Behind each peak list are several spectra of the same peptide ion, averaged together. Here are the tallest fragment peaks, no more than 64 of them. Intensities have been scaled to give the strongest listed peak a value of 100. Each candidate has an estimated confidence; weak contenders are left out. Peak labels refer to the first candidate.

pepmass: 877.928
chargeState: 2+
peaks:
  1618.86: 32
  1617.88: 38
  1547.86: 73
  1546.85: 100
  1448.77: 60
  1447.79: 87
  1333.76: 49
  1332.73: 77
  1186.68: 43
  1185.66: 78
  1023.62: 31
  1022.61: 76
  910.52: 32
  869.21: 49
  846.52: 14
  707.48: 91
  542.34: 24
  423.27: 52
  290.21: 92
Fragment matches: {"y6": 707.48, "y9 +ISD": 1022.61, "y10 +Y": 1185.66, "y11 +F": 1332.73, "y12 +D": 1447.79, "y13 +V": 1546.85, "y14 +A": 1617.88, "b4": 423.27, "b7 +FYI": 846.52, "b3-H2O": 290.21, "a5 or y5-H2O": 542.34, "p-H2O++": 869.21, "y9 isotope": 1023.62, "y10 isotope": 1186.68, "y11 isotope": 1333.76, "y12 isotope": 1448.77, "y13 isotope": 1547.86, "y14 isotope": 1618.86}
Rank 1: HAVDFYISDFQSGLR (very strong, 99%)
PTMs: none; Molecular formula: C80H115N21O24; Order taken from the database: S8-D9, F10-R15

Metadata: Origin (species): Zea mays. Spectra were acquired by HCD fragmentation. Low-resolution MS/MS; allow 0.5 m/z on fragment masses.